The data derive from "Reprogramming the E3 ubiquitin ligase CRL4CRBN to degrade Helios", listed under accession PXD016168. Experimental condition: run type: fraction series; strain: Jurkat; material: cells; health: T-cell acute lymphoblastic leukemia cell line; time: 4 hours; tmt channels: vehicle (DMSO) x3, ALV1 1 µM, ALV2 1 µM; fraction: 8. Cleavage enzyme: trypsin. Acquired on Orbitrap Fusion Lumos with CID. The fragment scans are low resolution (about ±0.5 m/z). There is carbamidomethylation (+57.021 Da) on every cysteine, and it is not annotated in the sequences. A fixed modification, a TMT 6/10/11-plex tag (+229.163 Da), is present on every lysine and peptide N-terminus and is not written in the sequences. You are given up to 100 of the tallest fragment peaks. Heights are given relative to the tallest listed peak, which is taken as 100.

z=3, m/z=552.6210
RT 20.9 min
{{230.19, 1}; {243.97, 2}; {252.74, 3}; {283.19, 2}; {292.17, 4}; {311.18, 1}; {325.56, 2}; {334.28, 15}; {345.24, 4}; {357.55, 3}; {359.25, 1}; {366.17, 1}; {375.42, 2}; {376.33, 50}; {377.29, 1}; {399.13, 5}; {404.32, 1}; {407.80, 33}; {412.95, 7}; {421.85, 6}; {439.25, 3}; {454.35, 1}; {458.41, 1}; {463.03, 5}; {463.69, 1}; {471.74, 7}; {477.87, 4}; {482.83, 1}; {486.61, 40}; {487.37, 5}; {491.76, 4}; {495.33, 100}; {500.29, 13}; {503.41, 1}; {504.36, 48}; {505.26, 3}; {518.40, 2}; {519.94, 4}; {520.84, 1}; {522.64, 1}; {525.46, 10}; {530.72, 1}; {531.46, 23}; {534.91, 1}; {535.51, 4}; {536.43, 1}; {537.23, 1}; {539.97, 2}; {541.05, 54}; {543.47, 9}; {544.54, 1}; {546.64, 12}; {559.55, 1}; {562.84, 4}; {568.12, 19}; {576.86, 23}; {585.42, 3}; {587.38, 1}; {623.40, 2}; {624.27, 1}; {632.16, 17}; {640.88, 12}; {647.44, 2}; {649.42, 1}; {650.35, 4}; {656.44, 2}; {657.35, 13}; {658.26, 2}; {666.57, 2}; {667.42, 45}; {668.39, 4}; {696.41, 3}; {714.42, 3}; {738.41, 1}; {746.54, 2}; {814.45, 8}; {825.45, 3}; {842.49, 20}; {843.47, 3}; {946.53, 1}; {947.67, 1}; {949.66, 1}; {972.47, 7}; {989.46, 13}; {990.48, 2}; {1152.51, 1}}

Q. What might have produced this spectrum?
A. DPTNGQM[Oxidation]YQK - near certain, 99%

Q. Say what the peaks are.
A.
y1: 376.33
y2: 504.36
y2(2+): 252.74
y3: 667.42
y3(2+): 334.28
y4: 814.45
y4(2+): 407.80
y5(2+): 471.74
y6(2+): 500.29
b1: 345.24
b3: 543.47
b4: 657.35
b5: 714.42
b6: 842.49
b6(2+): 421.85
b7: 989.46
b7(2+): 495.33
b8(2+): 576.86
b9(2+): 640.88
y3-NH3: 650.35
b5-H2O: 696.41
b6-NH3: 825.45
b7-NH3: 972.47
prec-H2O(3+): 546.64
y1 isotope: 377.29
y2 isotope: 505.26
b3 isotope: 544.54
b4 isotope: 658.26
y3 isotope: 668.39
b6 isotope: 843.47
b7 isotope: 990.48

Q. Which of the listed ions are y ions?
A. y1, y2, y3, y4, y5 and y6.